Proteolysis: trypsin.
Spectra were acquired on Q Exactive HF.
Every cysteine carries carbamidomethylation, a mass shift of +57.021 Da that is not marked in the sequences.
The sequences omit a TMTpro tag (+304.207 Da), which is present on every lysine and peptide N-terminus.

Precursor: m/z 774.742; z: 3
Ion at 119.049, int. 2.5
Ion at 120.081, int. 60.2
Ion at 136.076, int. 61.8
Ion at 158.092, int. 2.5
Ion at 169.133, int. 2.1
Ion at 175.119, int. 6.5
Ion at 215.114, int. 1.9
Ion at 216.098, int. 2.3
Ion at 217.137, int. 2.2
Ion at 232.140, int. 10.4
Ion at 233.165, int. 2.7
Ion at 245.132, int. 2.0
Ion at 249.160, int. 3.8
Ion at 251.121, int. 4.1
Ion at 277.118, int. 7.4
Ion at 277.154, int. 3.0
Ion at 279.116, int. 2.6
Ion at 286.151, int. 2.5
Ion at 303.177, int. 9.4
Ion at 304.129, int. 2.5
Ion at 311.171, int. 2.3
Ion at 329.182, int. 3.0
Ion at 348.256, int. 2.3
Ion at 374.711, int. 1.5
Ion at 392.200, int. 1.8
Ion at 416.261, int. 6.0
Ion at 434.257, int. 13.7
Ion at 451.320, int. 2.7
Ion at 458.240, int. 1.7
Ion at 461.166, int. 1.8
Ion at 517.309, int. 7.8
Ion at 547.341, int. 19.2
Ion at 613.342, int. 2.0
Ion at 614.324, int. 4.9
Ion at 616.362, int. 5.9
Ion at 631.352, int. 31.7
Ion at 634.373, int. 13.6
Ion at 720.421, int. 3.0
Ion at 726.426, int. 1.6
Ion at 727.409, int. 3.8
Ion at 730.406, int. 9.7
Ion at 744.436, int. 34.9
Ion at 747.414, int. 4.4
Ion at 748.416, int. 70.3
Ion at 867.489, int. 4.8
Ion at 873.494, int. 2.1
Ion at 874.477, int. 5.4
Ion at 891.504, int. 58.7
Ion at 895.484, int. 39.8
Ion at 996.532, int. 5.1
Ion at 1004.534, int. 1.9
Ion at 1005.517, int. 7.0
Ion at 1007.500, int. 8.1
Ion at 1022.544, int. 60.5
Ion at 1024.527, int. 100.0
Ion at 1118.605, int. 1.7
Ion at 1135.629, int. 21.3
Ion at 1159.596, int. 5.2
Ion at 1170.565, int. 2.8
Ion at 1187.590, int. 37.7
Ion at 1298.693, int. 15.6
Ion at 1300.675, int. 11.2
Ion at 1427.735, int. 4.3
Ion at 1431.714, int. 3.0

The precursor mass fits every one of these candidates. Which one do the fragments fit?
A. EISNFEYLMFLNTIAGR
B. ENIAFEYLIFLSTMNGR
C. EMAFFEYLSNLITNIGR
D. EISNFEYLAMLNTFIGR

A
A count of matched b and y ions gives 21 for A, 3 for B, 3 for C and 14 for D.

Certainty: 99%
Assignments:
- F immonium, 120.08
- Y immonium, 136.08
- y1-NH3, 158.09
- y1, 175.12
- y2-NH3, 215.11
- internal-NT, 216.10
- internal-LM-CO, 217.14
- y2, 232.14
- internal-LM, 245.13
- internal-YL-CO, 249.16
- internal-MF-CO, 251.12
- internal-FE, 277.12
- internal-YL, 277.15
- internal-MF, 279.12
- y3-NH3, 286.15
- y3, 303.18
- internal-LNT-H2O, 311.17
- internal-LNT, 329.18
- internal-LMF, 392.20
- y4, 416.26
- b1, 434.26
- y5, 517.31
- b2, 547.34
- y6-H2O, 613.34
- y6-NH3, 614.32
- b3-H2O, 616.36
- y6, 631.35
- b3, 634.37
- a4, 720.42
- y7-H2O, 726.43
- y7-NH3, 727.41
- b4-H2O, 730.41
- y7, 744.44
- b4, 748.42
- a5, 867.49
- y8-H2O, 873.49
- y8-NH3, 874.48
- y8, 891.50
- b5, 895.48
- a6, 996.53
- y9-H2O, 1004.53
- y9-NH3, 1005.52
- b6-NH3, 1007.50
- y9, 1022.54
- b6, 1024.53
- y10-NH3, 1118.61
- y10, 1135.63
- a7, 1159.60
- b7-NH3, 1170.57
- b7, 1187.59
- y11, 1298.69
- b8, 1300.68
- y12, 1427.74
- b9, 1431.71